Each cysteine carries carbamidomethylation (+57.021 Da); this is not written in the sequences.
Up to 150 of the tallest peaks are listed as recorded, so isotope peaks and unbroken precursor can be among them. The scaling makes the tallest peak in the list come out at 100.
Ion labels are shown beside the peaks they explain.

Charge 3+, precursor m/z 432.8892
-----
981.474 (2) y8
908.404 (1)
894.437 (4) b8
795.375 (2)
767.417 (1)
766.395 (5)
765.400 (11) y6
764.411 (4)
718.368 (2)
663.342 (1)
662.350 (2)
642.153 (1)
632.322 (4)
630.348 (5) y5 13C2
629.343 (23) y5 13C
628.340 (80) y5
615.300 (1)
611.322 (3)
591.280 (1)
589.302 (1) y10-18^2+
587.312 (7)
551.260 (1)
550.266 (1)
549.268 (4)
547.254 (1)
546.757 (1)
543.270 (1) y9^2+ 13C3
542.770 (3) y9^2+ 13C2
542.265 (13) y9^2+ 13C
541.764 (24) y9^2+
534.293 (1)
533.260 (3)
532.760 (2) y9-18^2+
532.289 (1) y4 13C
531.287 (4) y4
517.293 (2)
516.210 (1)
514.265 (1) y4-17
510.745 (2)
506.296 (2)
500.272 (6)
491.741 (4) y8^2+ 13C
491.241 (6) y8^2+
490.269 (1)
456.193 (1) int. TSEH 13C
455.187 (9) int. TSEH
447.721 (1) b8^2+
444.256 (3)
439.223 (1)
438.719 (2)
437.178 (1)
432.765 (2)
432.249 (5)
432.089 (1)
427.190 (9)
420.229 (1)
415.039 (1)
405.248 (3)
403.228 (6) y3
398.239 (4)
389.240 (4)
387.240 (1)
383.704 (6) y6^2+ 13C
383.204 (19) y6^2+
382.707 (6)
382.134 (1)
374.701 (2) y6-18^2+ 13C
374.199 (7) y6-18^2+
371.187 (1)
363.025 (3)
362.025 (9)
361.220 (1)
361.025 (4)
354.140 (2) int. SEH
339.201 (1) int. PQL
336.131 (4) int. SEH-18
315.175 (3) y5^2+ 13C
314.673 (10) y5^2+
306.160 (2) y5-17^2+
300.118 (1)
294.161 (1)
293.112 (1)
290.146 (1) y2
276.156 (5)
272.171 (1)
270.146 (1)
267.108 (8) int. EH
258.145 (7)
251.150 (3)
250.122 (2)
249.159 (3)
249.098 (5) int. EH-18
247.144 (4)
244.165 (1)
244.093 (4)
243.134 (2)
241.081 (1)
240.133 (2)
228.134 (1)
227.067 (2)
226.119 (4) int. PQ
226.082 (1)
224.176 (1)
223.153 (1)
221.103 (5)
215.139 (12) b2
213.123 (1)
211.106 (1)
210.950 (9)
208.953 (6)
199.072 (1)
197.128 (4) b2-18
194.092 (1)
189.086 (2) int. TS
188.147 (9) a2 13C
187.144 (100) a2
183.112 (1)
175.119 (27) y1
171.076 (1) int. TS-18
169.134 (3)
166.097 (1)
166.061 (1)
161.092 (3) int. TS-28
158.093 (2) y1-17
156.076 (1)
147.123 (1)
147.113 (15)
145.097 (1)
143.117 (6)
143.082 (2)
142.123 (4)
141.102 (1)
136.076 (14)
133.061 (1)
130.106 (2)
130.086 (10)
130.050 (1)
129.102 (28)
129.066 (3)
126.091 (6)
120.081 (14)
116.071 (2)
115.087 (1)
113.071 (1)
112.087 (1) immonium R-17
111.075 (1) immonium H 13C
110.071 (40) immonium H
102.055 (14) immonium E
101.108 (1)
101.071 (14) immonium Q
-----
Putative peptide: TLTSEHPQLDR
P(correct): 99%
Mods: none; Chemical formula: C54H89N17O20; Theoretical neutral mass: 1295.6470 Da; Precursor mass error: -0.9 ppm; Matched intensity: 61%; From protein: Centrosome-associated protein ALMS1 (ALMS1, Q8TCU4); Residues: 2589-2599; Protein's organism: Homo sapiens; Observed mass: 1295.646 Da; Stretches of unproven order: T1-L2, S4-E5

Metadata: The sample analysed here came from Homo sapiens. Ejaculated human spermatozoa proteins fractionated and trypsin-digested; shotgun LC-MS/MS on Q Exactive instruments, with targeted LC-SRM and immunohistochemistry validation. Conditions of this sample: material: ejaculated spermatozoa. Enzymatic digestion was performed using trypsin. Fragmentation by HCD.